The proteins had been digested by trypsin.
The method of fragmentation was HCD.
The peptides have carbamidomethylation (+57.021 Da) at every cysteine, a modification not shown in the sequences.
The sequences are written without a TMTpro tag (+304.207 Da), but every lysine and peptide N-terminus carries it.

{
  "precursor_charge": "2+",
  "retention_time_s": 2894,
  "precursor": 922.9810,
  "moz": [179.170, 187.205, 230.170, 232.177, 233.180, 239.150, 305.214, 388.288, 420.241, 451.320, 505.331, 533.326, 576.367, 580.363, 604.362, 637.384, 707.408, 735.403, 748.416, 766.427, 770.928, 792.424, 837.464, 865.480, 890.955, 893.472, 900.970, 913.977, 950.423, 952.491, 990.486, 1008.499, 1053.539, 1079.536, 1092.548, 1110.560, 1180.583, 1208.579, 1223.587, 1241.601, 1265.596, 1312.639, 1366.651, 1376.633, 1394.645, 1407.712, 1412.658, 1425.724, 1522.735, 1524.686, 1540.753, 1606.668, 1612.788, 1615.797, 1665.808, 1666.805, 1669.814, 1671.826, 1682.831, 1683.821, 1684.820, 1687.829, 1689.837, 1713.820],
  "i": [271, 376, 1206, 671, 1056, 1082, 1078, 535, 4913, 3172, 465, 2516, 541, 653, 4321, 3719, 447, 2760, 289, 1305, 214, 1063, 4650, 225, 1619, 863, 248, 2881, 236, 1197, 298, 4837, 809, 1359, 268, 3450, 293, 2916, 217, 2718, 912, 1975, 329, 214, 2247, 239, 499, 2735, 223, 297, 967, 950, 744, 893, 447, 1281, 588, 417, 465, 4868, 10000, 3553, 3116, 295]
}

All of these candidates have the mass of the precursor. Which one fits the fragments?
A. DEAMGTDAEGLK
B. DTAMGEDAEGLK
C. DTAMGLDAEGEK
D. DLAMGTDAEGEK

(D)
b and y ions matched: 4 for A, 4 for B, 14 for C and 22 for D.

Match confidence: almost certain, 99%
Peak identities: 305.214 -> intact tag, 420.241 -> b_1, 451.320 -> y_1, 505.331 -> a_2, 533.326 -> b_2, 576.367 -> a_3, 580.363 -> y_2, 604.362 -> b_3, 637.384 -> y_3, 707.408 -> a_4, 735.403 -> b_4, 748.416 -> y_4-H2O, 766.427 -> y_4, 792.424 -> b_5, 837.464 -> y_5, 865.480 -> a_6, 893.472 -> b_6, 913.977 -> p-H2O^2, 952.491 -> y_6, 990.486 -> b_7-H2O, 1008.499 -> b_7, 1053.539 -> y_7, 1079.536 -> b_8, 1092.548 -> y_8-H2O, 1110.560 -> y_8, 1180.583 -> a_9, 1208.579 -> b_9, 1223.587 -> y_9-H2O, 1241.601 -> y_9, 1265.596 -> b_10, 1312.639 -> y_10, 1366.651 -> a_11, 1376.633 -> b_11-H2O, 1394.645 -> b_11, 1407.712 -> y_11-H2O, 1425.724 -> y_11